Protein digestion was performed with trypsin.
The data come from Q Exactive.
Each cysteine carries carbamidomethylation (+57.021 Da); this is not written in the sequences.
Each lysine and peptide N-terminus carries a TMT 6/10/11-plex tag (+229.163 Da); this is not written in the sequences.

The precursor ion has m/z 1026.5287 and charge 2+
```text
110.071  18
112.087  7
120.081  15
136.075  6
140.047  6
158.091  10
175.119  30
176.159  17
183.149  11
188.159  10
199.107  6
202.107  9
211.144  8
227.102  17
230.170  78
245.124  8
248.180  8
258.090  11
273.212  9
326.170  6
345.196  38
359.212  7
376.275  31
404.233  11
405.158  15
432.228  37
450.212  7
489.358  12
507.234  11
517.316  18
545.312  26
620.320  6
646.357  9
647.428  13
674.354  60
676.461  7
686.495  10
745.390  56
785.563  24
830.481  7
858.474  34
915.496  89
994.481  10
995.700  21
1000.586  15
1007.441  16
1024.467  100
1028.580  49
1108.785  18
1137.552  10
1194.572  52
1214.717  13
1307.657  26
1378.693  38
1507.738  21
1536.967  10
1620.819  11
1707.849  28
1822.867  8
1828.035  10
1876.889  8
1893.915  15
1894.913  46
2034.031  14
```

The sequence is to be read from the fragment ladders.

The precursor appears at m/z 1026.5287 with charge 2+; its neutral mass is 2051.043 Da.

y ions in order from the C-terminus, measured from water plus a proton (19.018):
y1 175.119: +156.101 = R
y? 450.212: +275.093 = a gap that could be M(+15.99) + Q
y? 507.234: +57.022 = G
y? 620.320: +113.086 = L/I
y? 1024.467: +404.147 = a gap of unknown composition
y? 1137.552: +113.085 = L/I
y? 1194.572: +57.020 = G
y? 1307.657: +113.085 = L/I
y? 1378.693: +71.036 = A
y? 1507.738: +129.045 = E
y? 1620.819: +113.081 = L/I
y? 1707.849: +87.030 = S
MH+ exceeds the last y ion by 344.20, corresponding to D with the terminal +229.16

b series read N-terminus first; origin at a proton (1.007):
b1 345.196: +344.189 = D with the terminal +229.16
b2 432.228: +87.032 = S
b3 545.312: +113.084 = L/I
b4 674.354: +129.042 = E
b5 745.390: +71.036 = A
b6 858.474: +113.084 = L/I
b7 915.496: +57.022 = G
b8 1028.580: +113.084 = L/I

What the steps support is DSLEALGL{404.147}LG{275.093}R; they leave the rest open. Leu and Ile weigh the same, so both are written L.

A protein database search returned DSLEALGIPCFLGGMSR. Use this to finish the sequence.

Gap 404.147 -> PC[Carbamidomethyl]F (404.152)
Gap 275.093 -> GMS (275.094)
The peptide's calculated mass is 2051.038 Da.

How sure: 0.99
Marked peaks:
| m/z | ion |
|---|---|
| 1024.467 | y9 |
| 915.496 | b7 |
| 230.170 | tag ion |
| 674.354 | b4 |
| 745.390 | b5 |
| 1194.572 | y11 |
| 1028.580 | b8 |
| 345.196 | b1 |
| 1378.693 | y13 |
| 432.228 | b2 |
| 858.474 | b6 |
| 175.119 | y1 |
| 1707.849 | y16 |
| 545.312 | b3 |
| 1307.657 | y12 |
| 1507.738 | y14 |
| 517.316 | a3 |
| 1007.441 | y9-NH3 |
| 1000.586 | a8 |
| 120.081 | F immonium |
| 405.158 | int. PCF |
| 404.233 | a2 |
| 258.090 | int. PC |
| 183.149 | int. IP-CO |
| 1620.819 | y15 |
| 507.234 | y5 |
| 158.091 | y1-NH3 |
| 1137.552 | y10 |
| 646.357 | a4 |
| 211.144 | int. IP |
| 245.124 | y2-NH3 |
| 450.212 | y4 |
| 830.481 | a6 |
| 112.087 | R-NH3 immonium |
| 620.320 | y6 |